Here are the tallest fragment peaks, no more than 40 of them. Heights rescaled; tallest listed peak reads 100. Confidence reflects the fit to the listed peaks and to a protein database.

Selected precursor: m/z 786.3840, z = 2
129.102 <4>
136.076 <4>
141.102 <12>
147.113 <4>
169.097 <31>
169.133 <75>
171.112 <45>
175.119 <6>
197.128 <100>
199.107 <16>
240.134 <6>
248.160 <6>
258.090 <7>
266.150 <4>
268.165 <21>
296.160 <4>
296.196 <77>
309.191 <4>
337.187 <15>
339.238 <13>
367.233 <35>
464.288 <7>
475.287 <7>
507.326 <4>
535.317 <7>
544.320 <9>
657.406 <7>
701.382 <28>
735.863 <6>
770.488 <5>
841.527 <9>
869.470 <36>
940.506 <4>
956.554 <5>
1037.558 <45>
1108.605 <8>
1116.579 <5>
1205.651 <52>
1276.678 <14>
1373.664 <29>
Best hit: TPPC(+57.02)C(+57.02)DALIAAGVAR
Reliability: 0.99
PTMs: carbamidomethylation on C4 and carbamidomethylation on C5
Chemical formula: C65H110N20O21S2
Bond coverage: 10 of 14
Species: Escherichia coli
Neutral mass: 1570.753 Da
Ions assigned: 171.112 = a2; 175.119 = y1; 199.107 = b2; 268.165 = a3; 296.160 = b3; 544.320 = y6; 657.406 = y7; 735.863 = y14²⁺; 770.488 = y8; 841.527 = y9; 956.554 = y10; 1116.579 = y11; 1373.664 = y13

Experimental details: The sample comes from Escherichia coli. Sample details: run type: fraction series; material: cells; pool: peptides of all growth temperatures (37°C and 42°C); extract: high pH reversed-phase peptide fraction. The digest was prepared with trypsin. These spectra were measured on Q Exactive.